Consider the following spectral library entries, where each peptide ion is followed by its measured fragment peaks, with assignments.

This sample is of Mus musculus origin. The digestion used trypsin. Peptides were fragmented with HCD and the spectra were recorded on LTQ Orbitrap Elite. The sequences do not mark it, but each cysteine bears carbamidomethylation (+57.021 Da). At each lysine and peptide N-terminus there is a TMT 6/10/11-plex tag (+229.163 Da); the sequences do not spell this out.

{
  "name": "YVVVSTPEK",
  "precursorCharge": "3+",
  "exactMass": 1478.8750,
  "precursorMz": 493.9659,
  "mz_array": [110.072, 116.070, 120.080, 125.071, 143.081, 161.093, 169.097, 171.077, 173.149, 175.157, 178.216, 186.153, 199.108, 222.124, 227.103, 230.170, 232.658, 240.135, 244.159, 268.165, 292.685, 301.689, 314.697, 355.706, 358.229, 359.250, 365.238, 375.272, 376.276, 377.719, 381.163, 392.236, 393.234, 445.246, 446.254, 448.254, 457.299, 464.307, 487.308, 491.311, 492.302, 504.320, 505.319, 515.301, 534.347, 563.376, 584.364, 590.374, 591.371, 601.365, 602.371, 604.310, 659.398, 662.447, 690.439, 703.421, 749.479, 754.430, 758.459, 759.461, 777.471, 790.447, 816.482, 860.505],
  "intensity_array": [2, 1, 1, 3, 2, 2, 4, 3, 1, 2, 4, 1, 10, 5, 4, 32, 3, 3, 1, 2, 3, 33, 1, 2, 1, 1, 10, 1, 55, 2, 1, 1, 46, 2, 2, 1, 1, 15, 9, 5, 100, 2, 62, 2, 1, 11, 2, 4, 97, 2, 63, 1, 1, 3, 23, 2, 1, 10, 1, 29, 9, 3, 1, 2],
  "ann": ["", "", "", "", "", "", "", "", "", "", "", "", "int TP", "", "int PE", "whole tag", "", "", "y2-H2O^2", "", "y3-H2O^2", "y3^2", "", "", "", "y1-NH3", "a1", "", "y1", "", "", "", "b1", "", "", "", "", "a2", "y2-H2O", "", "b2", "", "y2", "", "", "a3", "y3-H2O", "", "b3", "", "y3", "", "", "a4", "b4", "y4", "a5", "", "", "b5-H2O", "b5", "y5", "", "b6-H2O"]
}
Probability correct: 99%

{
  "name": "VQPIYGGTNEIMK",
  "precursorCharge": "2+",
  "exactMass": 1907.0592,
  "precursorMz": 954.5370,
  "mz_array": [105.118, 110.071, 112.317, 136.076, 171.811, 173.150, 175.157, 178.217, 183.149, 188.159, 207.260, 208.109, 209.093, 211.144, 216.098, 230.170, 230.196, 248.180, 301.243, 309.300, 328.254, 329.239, 339.205, 345.143, 376.276, 429.303, 457.297, 507.317, 524.621, 549.539, 554.352, 620.403, 639.440, 667.434, 668.819, 712.506, 714.385, 741.716, 830.498, 864.488, 995.191, 1027.588, 1072.198, 1079.583, 1133.053, 1167.420, 1229.261, 1236.448, 1242.642, 1253.843, 1392.301, 1419.368, 1428.140, 1431.006, 1490.133, 1828.750, 1879.596],
  "intensity_array": [1, 4, 1, 6, 3, 5, 6, 25, 7, 4, 3, 4, 4, 6, 4, 100, 6, 10, 31, 4, 5, 41, 4, 3, 18, 8, 39, 19, 3, 3, 7, 5, 5, 6, 3, 3, 4, 4, 4, 3, 3, 4, 3, 5, 4, 3, 4, 3, 4, 4, 3, 3, 3, 3, 3, 4, 3],
  "ann": ["", "", "", "imm Y", "", "", "", "", "", "", "", "", "", "", "int GGT", "whole tag", "", "", "a1", "", "", "b1", "int QPI", "int TNE", "y1", "a2", "b2", "y2", "", "", "b3", "y3", "a4", "b4", "", "", "", "", "b5", "", "", "b8-H2O", "", "", "", "", "", "", "", "", "", "", "", "", "", "", ""]
}
Probability correct: 99%

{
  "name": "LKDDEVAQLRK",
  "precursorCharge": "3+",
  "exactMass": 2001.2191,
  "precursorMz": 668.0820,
  "mz_array": [110.071, 155.126, 156.123, 173.150, 175.156, 178.218, 186.153, 188.160, 230.170, 248.181, 273.212, 287.192, 309.108, 315.261, 343.254, 376.277, 378.243, 408.275, 422.262, 465.788, 472.321, 489.328, 492.325, 498.951, 523.303, 530.311, 536.839, 537.341, 594.353, 594.854, 615.353, 616.396, 627.355, 635.378, 636.379, 659.386, 660.868, 662.741, 745.429, 747.920, 776.438, 784.449, 815.540, 822.994, 823.486, 827.527, 840.468, 842.476, 914.549, 915.548, 923.062, 923.559, 924.055, 924.561, 930.568, 1112.617, 1113.619, 1114.624, 1178.632, 1181.630, 1688.994, 1690.991, 1693.020, 1694.000],
  "intensity_array": [4, 5, 5, 8, 6, 11, 5, 7, 100, 12, 7, 5, 14, 8, 9, 27, 4, 6, 6, 12, 5, 4, 4, 10, 15, 8, 4, 8, 4, 4, 7, 4, 5, 32, 67, 4, 5, 10, 5, 8, 7, 9, 6, 4, 8, 4, 6, 5, 4, 10, 5, 13, 18, 26, 5, 9, 9, 24, 10, 4, 4, 4, 5, 4],
  "ann": ["", "", "", "", "", "", "", "", "whole tag", "", "", "", "", "a1", "b1", "y1", "", "b3^2", "", "b4^2", "y6^2", "", "", "", "", "b5^2", "y7^2", "", "y8^2", "y8^2 M+1", "", "", "", "", "", "", "", "", "", "", "", "", "b3", "", "", "y5-NH3", "", "", "", "", "", "", "", "", "b4", "", "", "", "", "", "", "", "", ""]
}
Probability correct: 99%

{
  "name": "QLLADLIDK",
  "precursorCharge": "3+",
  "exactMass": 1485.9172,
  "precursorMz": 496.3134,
  "mz_array": [109.573, 113.608, 136.076, 137.520, 151.227, 157.133, 165.055, 178.214, 182.081, 192.068, 200.680, 223.108, 229.118, 230.170, 230.351, 240.219, 242.472, 245.129, 262.634, 269.114, 292.703, 343.256, 355.130, 358.228, 359.240, 376.277, 413.640, 443.319, 455.826, 456.338, 471.313, 491.304, 500.629, 513.360, 534.277, 584.397, 604.391, 674.121, 675.434, 695.505, 697.480, 777.179, 790.453, 791.386, 812.511, 814.072, 818.774, 823.507, 858.138, 883.542, 889.989, 990.752, 1188.294, 1253.728, 1296.633],
  "intensity_array": [3, 3, 11, 3, 4, 12, 6, 84, 19, 4, 7, 7, 9, 39, 8, 7, 7, 7, 8, 8, 9, 11, 6, 79, 7, 68, 7, 18, 7, 10, 95, 100, 7, 48, 7, 88, 19, 8, 9, 13, 10, 7, 10, 8, 71, 7, 6, 7, 7, 15, 8, 8, 7, 6, 8],
  "ann": ["", "", "", "", "", "", "", "", "", "", "", "", "int DL", "whole tag", "", "", "", "", "", "", "", "", "", "b1", "y4^2", "y1", "", "a2", "", "", "b2", "y2", "", "", "", "b3", "y3", "", "", "", "", "", "", "", "", "", "", "", "", "b6", "", "", "", "", ""]
}
Probability correct: 99%